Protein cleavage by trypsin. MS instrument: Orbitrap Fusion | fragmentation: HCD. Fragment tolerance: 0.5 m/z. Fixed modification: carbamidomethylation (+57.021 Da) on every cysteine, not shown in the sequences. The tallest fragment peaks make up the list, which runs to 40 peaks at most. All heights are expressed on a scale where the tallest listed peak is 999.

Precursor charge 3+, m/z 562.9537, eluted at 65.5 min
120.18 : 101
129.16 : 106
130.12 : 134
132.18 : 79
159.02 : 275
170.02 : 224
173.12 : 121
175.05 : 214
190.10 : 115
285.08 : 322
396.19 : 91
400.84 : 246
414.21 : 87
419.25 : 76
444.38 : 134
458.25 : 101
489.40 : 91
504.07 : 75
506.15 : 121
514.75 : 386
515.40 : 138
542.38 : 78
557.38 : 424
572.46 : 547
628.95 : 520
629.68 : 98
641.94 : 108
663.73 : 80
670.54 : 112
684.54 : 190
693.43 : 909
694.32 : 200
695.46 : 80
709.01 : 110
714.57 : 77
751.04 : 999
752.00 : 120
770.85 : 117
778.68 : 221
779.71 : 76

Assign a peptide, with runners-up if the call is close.
WDELDLDREAGVIR (very high, 99%)

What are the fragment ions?
751.04 (y13++), 693.43 (y12++), 572.46 (y10++), 628.95 (y11++), 557.38 (precursor-H2O+++), 514.75 (y9++), 159.02 (imm. W), 400.84 (y7++), 175.05 (y1+), 684.54 (y12-H2O++), 515.40 (y5+), 444.38 (y4+), 641.94 (b11-H2O++), 458.25 (y8++)

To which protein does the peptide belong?
Dihydroxy-acid dehydratase (ilvD, A0AAX3WB59), residues 397 to 410.